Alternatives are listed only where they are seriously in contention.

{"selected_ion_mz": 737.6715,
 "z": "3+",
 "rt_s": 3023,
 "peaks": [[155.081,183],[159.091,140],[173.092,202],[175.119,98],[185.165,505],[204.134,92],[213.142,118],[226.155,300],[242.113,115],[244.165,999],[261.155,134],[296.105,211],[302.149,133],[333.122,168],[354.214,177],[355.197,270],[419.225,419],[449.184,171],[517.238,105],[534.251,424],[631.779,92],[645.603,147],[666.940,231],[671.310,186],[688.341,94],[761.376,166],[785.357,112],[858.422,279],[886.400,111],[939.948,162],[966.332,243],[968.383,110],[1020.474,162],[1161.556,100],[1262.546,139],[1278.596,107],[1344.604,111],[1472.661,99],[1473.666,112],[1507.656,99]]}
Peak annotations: 244.165 y2, 1161.556 y9, 761.376 y12(2+), 858.422 y14(2+), 939.948 y15(2+), 173.092 b2, 333.122 b3, 226.155 y2-18, 354.214 y3-18, 355.197 y3-17, 155.081 b2-18, 159.091 imm W
ID: TAC(cam)YGHFGRPEFTWEQPK, probability 90%
PTMs: carbamidomethylation on C3; Calculated monoisotopic mass: 2210.0004 Da; Precursor mass error: -3.5 ppm; Matched intensity: 40%; From protein: S-adenosylmethionine synthase (DPMN_024154, A0A9D4RC16); Protein positions: 394-411; Measured neutral mass: 2209.993 Da

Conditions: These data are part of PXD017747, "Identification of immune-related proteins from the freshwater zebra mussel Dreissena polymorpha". The sample analysed here came from Dreissena polymorpha. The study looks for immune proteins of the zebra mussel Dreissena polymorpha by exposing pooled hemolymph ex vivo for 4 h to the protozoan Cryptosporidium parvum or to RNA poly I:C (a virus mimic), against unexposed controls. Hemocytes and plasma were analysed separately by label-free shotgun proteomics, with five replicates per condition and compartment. Hemolymph centrifuged into hemocytes (Tri-reagent extraction) and plasma (acetone precipitation); short SDS-PAGE migration, single band, trypsin digestion; nanoLC C18 90 min gradient, Q Exactive HF data-dependent Top20, spectral counting. The digestion used trypsin. The mass spectrometer used for acquisition was Q Exactive HF.